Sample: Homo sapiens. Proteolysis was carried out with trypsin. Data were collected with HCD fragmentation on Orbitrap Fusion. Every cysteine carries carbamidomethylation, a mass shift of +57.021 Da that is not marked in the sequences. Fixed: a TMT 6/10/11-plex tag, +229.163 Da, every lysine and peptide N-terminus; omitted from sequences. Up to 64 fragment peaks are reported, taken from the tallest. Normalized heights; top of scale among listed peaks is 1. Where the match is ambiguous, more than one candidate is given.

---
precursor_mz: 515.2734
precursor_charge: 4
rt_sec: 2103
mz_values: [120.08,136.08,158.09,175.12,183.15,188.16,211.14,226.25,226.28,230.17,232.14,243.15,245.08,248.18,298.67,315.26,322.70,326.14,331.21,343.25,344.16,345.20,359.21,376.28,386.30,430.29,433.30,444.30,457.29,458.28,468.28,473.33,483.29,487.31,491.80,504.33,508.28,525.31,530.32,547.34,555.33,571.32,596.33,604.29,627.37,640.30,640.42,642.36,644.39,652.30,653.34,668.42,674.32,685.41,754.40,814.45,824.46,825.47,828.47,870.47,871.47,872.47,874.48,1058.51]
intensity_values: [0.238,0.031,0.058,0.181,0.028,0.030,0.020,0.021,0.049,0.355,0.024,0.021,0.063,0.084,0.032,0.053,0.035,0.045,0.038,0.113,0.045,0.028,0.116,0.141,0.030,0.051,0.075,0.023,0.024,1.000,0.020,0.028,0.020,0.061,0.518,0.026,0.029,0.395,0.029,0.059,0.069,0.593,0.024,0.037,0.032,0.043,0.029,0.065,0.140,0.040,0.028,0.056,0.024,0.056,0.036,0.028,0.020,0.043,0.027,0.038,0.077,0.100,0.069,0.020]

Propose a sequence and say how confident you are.
EVLNEEDEVQPNGK
Estimated confidence: 99%

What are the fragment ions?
{"230.17": "whole tag", "322.70": "y4^2+", "331.21": "a1", "359.21": "b1", "376.28": "y1", "433.30": "y2", "458.28": "b2", "530.32": "y3-17", "547.34": "y3", "627.37": "y4-17", "644.39": "y4", "685.41": "b4", "814.45": "b5", "1058.51": "b7"}

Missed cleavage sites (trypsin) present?
Missed sites: 0.

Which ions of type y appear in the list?
y1, y2, y3 and y4.